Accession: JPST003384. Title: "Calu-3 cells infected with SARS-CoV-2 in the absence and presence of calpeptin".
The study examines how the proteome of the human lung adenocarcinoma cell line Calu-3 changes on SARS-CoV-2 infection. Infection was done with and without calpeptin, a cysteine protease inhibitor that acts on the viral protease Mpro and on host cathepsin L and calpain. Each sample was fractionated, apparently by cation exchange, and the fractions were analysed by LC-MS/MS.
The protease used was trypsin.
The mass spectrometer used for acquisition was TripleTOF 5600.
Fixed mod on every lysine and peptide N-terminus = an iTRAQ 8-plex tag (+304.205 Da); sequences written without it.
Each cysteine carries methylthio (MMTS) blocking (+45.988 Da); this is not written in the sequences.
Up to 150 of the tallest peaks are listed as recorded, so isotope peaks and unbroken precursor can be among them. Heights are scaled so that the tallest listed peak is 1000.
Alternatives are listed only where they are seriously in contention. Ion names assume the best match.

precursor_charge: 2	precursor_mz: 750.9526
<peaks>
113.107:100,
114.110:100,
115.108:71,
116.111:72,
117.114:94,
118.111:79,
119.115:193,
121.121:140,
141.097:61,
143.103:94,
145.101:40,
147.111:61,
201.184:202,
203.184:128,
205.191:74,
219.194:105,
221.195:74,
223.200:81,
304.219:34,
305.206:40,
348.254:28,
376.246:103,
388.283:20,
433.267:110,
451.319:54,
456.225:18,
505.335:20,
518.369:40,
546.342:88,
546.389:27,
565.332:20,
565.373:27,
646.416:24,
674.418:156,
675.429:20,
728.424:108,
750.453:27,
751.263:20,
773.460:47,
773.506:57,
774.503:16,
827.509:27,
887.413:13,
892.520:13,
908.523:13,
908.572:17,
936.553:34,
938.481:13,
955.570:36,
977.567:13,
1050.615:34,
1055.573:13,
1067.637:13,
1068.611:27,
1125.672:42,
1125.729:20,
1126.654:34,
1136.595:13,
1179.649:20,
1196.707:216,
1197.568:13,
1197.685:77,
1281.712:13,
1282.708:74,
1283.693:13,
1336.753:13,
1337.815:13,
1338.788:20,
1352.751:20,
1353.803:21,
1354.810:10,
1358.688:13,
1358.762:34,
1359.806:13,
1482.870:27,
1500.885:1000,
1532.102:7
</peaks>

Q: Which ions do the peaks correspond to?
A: 113.11 (tag reporter), 114.11 (tag reporter), 115.11 (tag reporter), 116.11 (tag reporter), 117.11 (tag reporter), 118.11 (tag reporter), 119.12 (tag reporter), 121.12 (tag reporter), 348.25 (a1), 376.25 (b1), 433.27 (b2), 451.32 (y1), 518.37 (a3), 565.37 (y2), 674.42 (b4), 728.42 (y3), 827.51 (y4), 936.55 (b6), 955.57 (y5), 1050.62 (b7), 1125.67 (y7)

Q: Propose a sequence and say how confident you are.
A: AGLQVYNK
Confidence: 99%
Other possibilities: none in contention

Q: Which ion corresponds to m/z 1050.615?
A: m/z 1050.615 is assigned as b7, that is, the first 7 residues (AGLQVYN), charge 1+.

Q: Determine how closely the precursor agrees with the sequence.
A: Against the calculated m/z of 750.9533, the error is -1.0 ppm.

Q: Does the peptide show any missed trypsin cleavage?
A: The peptide contains none.

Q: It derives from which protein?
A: CD59 glycoprotein (CD59, P13987), residues 56 to 63.